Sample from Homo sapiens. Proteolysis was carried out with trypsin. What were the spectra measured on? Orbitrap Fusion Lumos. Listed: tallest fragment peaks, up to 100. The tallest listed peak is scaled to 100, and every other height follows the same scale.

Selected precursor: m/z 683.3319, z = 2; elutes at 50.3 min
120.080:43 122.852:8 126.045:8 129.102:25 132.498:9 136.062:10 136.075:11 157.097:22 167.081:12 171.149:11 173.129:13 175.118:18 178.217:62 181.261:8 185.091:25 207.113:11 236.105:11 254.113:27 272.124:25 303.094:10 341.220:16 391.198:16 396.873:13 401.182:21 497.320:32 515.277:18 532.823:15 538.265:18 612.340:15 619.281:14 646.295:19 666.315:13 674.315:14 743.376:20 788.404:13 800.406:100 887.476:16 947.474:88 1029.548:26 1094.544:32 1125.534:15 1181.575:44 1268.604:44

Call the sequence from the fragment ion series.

The precursor has m/z 683.3319 and charge 2+, which gives a neutral mass of 1364.649 Da.

In the y series, reading runs from the C-terminus and begins at water plus a proton (19.018):
y 341.220: +322.202 = an unresolved gap
y 497.320: +156.100 = R
y 612.340: +115.020 = D
y 743.376: +131.036 = M
y 800.406: +57.030 = G
y 947.474: +147.068 = F
y 1094.544: +147.070 = F
y 1181.575: +87.031 = S
y 1268.604: +87.029 = S
Last y -> MH+ (whole peptide): 97.05 = P

b series, read from the N-terminus, beginning at a proton (1.007):
b2 185.091: +184.084 = a gap that may be P + S (this step gives no order)
b3 272.124: +87.033 = S

So far the sequence reads PSSFFGMDR<gap 322.202>, with masses in place of the unread parts.

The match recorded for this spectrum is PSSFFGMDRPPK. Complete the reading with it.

Gap 322.202 -> PPK (322.200)
Calculated mass 1364.655 Da; observed 1364.649 Da.

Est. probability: 99%
Peak assignments: 120.080: F immonium; 129.102: y_1-H2O; 157.097: a_2; 167.081: b_2-H2O; 185.091: b_2; 254.113: b_3-H2O; 272.124: b_3; 341.220: y_3; 401.182: b_4-H2O; 497.320: y_4; 612.340: y_5; 743.376: y_6; 800.406: y_7; 947.474: y_8; 1094.544: y_9; 1181.575: y_10; 1268.604: y_11